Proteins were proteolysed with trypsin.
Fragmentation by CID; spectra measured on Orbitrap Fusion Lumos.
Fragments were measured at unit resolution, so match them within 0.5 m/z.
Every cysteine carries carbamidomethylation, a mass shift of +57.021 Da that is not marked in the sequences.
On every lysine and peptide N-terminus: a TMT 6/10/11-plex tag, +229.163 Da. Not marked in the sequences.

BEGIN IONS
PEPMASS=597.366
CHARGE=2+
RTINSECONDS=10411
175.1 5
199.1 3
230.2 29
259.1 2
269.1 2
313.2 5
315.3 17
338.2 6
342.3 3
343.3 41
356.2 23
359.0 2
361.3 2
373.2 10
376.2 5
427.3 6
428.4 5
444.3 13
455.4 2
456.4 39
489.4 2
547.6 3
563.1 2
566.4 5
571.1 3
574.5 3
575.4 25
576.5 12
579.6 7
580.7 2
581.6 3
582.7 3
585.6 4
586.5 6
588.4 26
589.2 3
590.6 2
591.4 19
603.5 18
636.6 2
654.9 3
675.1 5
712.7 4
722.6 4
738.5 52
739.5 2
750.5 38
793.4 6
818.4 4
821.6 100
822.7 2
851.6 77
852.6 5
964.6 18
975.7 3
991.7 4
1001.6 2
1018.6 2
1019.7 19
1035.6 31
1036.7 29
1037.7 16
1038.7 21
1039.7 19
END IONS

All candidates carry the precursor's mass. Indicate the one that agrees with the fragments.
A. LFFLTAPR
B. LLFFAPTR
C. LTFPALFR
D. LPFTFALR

B
b and y ions that find a matching peak: 6 for A, 12 for B, 9 for C and 5 for D.

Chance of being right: 0.99
Labelled peaks: 175.1 is y1 +R, 373.2 is y3 +PT, 444.3 is y4 +A, 591.4 is y5 +F, 738.5 is y6 +F, 851.6 is y7 +L, 343.3 is b1 +L, 456.4 is b2 +L, 603.5 is b3 +F, 750.5 is b4 +F, 821.6 is b5 +A, 1019.7 is b7 +PT, 259.1 is y2-NH3, 356.2 is y3-NH3, 427.3 is y4-NH3, 585.6 is b3-H2O, 1001.6 is b7-H2O, 315.3 is a1, 575.4 is a3, 722.6 is a4, 991.7 is a7, 588.4 is precursor-H2O 2+, 739.5 is y6 13C, 822.7 is b5 13C, 852.6 is y7 13C